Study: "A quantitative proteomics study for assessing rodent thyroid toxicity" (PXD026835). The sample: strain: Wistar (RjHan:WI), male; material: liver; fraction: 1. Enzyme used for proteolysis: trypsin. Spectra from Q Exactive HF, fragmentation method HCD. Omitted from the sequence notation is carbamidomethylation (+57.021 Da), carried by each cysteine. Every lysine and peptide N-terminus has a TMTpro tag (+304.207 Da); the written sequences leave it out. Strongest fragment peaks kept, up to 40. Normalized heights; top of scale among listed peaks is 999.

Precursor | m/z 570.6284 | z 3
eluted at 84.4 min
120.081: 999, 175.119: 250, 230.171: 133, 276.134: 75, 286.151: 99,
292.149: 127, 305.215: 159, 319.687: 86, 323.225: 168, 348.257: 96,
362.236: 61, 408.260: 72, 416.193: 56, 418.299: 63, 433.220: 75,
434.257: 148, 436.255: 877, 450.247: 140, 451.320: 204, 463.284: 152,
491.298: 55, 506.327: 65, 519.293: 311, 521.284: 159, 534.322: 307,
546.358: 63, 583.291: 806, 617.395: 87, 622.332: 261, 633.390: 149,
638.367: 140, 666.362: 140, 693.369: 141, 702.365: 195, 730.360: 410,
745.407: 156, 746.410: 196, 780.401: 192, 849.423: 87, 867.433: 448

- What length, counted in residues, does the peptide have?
  12 residues long.

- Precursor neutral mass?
  Multiplying (m/z − 1.00728) by 3 gives a neutral mass of 1708.863 Da.

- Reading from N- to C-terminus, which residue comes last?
  Arginine, R.

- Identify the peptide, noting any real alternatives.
  MM[+15.9949]FLSSATAFQR, high

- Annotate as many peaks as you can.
  120.081 (imm F); 436.255 (b1); 583.291 (b2); 867.433 (y8); 730.360 (b3); 519.293 (b2-CH4SO); 622.332 (y5); 175.119 (y1); 702.365 (a3); 780.401 (y7); 305.215 (cleaved tag); 521.284 (y4); 693.369 (y6); 450.247 (y3); 666.362 (b3-CH4SO); 286.151 (y2-NH3); 849.423 (y8-H2O); 276.134 (int FQ); 433.220 (y3-NH3); 408.260 (a1)

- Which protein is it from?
  Microsomal glutathione S-transferase 1 (Mgst1, P08011), residues 27 to 38.

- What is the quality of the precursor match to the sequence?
  Against the calculated m/z of 570.6273, the error is +1.9 ppm.

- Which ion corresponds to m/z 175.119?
  You are looking at y1 at m/z 175.119, which corresponds to the last residue (R), charge 1+.

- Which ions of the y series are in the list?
  y1, y3, y4, y5, y6, y7 and y8.